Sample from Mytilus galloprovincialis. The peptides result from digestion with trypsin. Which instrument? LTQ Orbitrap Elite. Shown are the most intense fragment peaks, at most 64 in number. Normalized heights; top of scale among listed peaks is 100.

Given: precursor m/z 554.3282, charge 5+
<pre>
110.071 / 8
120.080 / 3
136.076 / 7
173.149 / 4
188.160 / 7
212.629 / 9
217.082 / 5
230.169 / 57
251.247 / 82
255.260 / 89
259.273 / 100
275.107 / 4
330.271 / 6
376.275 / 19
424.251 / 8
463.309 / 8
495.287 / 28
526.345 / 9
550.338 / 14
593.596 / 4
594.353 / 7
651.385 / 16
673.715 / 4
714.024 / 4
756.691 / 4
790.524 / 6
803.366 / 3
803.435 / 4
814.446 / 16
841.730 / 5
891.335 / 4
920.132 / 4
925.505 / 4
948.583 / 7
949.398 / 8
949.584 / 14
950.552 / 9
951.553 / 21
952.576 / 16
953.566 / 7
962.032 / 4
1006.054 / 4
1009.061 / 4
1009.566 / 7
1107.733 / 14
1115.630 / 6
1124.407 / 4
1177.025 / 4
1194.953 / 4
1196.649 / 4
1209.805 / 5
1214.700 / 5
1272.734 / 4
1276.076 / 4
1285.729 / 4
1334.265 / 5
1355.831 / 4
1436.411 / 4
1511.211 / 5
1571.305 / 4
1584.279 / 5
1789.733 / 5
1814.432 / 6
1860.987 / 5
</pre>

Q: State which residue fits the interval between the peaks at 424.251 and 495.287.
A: The peaks are 71.036 apart, matching alanine (A) with residue mass 71.037.

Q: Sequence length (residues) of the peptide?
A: 17 residues in total.

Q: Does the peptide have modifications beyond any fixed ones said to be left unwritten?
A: Yes, record a TMT 6/10/11-plex tag on the N-terminus, carbamidomethylation on H1, a TMT 6/10/11-plex tag on K8, a TMT 6/10/11-plex tag on K12 and a TMT 6/10/11-plex tag on K17.

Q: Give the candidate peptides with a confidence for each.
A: [TMT6plex]-H[Carbamidomethyl]AVSEGTK[TMT6plex]AVTK[TMT6plex]YTSSK[TMT6plex]
Probability: 0.90

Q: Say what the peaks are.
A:
376.275 y1
463.309 y2
550.338 y3
651.385 y4
814.446 y5
1272.734 y7
424.251 b1
212.629 b1 2+
495.287 b2
594.353 b3
110.071 imm H
136.076 imm Y
230.169 tag ion

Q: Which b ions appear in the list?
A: b1, b2 and b3.